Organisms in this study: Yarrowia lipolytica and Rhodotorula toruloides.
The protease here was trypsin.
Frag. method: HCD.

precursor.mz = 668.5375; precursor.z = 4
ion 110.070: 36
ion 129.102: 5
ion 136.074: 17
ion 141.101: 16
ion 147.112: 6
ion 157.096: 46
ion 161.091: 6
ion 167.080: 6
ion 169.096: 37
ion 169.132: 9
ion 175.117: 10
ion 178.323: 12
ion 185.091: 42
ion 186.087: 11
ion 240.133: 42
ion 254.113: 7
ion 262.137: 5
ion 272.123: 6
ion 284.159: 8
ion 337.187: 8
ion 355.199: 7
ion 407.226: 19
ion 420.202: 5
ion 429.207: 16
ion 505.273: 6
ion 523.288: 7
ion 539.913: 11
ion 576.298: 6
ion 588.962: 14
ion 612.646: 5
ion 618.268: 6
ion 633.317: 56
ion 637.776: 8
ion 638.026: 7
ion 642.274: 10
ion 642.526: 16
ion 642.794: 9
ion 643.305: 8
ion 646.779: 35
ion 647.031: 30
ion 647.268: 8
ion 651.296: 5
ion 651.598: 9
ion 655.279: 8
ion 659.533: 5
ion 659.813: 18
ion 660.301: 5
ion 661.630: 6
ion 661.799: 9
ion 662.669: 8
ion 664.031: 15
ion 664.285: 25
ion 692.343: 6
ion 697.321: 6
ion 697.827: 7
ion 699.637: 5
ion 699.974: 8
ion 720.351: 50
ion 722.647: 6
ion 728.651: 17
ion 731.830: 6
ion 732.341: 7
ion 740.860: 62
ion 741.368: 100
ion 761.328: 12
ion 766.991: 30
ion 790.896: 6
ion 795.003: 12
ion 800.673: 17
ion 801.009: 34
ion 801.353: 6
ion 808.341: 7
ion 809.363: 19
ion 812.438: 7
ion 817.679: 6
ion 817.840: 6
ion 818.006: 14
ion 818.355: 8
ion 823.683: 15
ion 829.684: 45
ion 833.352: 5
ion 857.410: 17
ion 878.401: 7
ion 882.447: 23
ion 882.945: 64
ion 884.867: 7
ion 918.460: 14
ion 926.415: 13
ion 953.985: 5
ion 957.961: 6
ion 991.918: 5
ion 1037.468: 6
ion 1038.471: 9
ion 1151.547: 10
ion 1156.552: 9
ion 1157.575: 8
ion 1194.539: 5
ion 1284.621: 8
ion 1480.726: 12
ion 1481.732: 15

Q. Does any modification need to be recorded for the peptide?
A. None.

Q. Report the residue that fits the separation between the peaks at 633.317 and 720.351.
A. The residue matching the gap of 87.034 is serine (S), residue mass 87.032.

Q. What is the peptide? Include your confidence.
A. SPSTDSNMSFHSAGASSYHSPVMMR
Estimated confidence: 0.99

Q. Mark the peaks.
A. 175.117: y1 | 633.317: y5 | 720.351: y6 | 857.410: y7 | 429.207: y7^2 | 1194.539: y10 | 661.799: y12^2 | 697.321: y13^2 | 809.363: y15^2 | 539.913: y15^3 | 926.415: y17^2 | 661.630: y18^3 | 699.637: y19^3 | 728.651: y20^3 | 766.991: y21^3 | 800.673: y22^3 | 829.684: y23^3 | 646.779: y24^4 | 185.091: b2 | 272.123: b3 | 420.202: y7-H2O^2 | 731.830: y14-H2O^2 | 167.080: b2-H2O | 254.113: b3-H2O | 157.096: a2 | 664.031: precursor-H2O^4 | 664.285: precursor-NH3^4 | 284.159: internal-SPV | 110.070: immonium H | 136.074: immonium Y | 647.031: y24^4 isotope | 697.827: y13^2 isotope | 699.974: y19^3 isotope | 801.009: y22^3 isotope